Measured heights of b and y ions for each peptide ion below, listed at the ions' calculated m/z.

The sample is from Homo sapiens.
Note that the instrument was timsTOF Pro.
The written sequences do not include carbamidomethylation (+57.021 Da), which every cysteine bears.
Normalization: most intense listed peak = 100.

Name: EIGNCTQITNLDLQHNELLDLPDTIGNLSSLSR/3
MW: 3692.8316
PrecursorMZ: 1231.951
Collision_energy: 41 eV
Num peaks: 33
262.1510 26 y2
462.2671 38 y4
549.2991 51 y5
574.2290 37 b5
630.3331 60 y12^2+
662.3832 73 y6
686.8752 63 y13^2+
803.3352 48 b7
833.4476 39 y8
857.4727 63 y16^2+
916.4193 41 b8
926.4363 100 b16^2+
946.5316 47 y9
990.9576 37 b17^2+
1017.4670 51 b9
1047.4996 56 b18^2+
1047.5449 55 y19^2+
1104.0417 34 b19^2+
1161.5552 69 b20^2+
1168.1162 45 y21^2+
1218.0972 41 b21^2+
1225.6298 42 y22^2+
1244.5940 11 b11
1259.6591 71 y12
1324.1371 29 b23^2+
1339.1932 71 y24^2+
1372.7430 38 y13
1389.7170 23 y25^2+
1446.2590 50 y26^2+
1459.7136 67 b26^2+
1487.7700 10 y14
1510.2883 43 y27^2+
1600.8541 40 y15

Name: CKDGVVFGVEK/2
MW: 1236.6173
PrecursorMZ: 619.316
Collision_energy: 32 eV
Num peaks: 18
276.1554 47 y2
289.1329 80 b2
375.2238 41 y3
404.1598 70 b3
432.2453 100 y4
461.1813 57 b4
560.2497 38 b5
579.3137 95 y5
659.3181 35 b6
678.3821 91 y6
777.4505 37 y7
806.3865 38 b7
834.4720 55 y8
863.4080 37 b8
949.4989 84 y9
962.4764 42 b9
1077.5939 15 y10
1091.5190 15 b10

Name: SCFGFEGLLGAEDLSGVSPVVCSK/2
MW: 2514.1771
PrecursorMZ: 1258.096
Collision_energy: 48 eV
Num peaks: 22
248.0699 100 b2
394.1755 71 y3
452.1598 48 b4
493.2439 45 y4
599.2283 42 b5
689.3651 56 y6
728.2708 43 b6
776.3971 56 y7
785.2923 68 b7
875.4655 28 y8
898.3763 40 b8
932.4870 75 y9
1011.4604 12 b9
1019.5190 40 y10
1068.4819 12 b10
1132.6030 22 y11
1139.5190 64 b11
1247.6300 22 y12
1268.5616 51 b12
1447.7097 27 y14
1504.7312 11 y15
1583.7046 80 b15